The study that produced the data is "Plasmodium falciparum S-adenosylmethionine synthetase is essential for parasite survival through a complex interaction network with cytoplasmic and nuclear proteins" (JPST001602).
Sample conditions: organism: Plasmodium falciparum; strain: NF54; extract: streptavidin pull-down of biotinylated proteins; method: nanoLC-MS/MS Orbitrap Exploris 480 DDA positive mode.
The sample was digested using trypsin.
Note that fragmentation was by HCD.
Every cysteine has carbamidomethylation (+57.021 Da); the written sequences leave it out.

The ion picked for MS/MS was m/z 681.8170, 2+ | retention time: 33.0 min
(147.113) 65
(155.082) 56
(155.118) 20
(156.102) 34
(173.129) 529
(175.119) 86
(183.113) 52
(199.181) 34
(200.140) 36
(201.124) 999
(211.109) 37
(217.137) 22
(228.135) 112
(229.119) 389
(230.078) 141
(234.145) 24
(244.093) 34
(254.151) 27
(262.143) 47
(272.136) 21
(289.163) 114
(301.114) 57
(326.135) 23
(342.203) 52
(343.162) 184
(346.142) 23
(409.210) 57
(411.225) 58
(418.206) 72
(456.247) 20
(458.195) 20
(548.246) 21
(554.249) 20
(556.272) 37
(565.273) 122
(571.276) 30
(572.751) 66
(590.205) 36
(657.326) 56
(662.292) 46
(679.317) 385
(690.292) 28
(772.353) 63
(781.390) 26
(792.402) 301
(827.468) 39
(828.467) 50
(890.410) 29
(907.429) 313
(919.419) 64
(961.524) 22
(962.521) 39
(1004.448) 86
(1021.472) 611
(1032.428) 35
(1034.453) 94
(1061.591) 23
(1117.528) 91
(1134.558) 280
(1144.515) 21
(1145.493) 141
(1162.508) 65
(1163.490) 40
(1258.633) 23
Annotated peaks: [(147.11, "y1"), (262.14, "y2"), (409.21, "y3"), (556.27, "y4"), (657.33, "y5"), (772.35, "y6"), (919.42, "y7"), (1034.45, "y8"), (1162.51, "y9"), (201.12, "b2"), (572.75, "y9-H2O 2+"), (183.11, "b2-H2O"), (173.13, "a2"), (343.16, "internal-VQD")]
Assignment: TVQDFDTFFDK
Certainty: 99%
Monoisotopic mass: 1361.6139 Da
Matched intensity: 35%
Bond coverage: 9 of 10
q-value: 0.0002
Observed mass: 1361.619 Da
Order taken from the database: T1-V2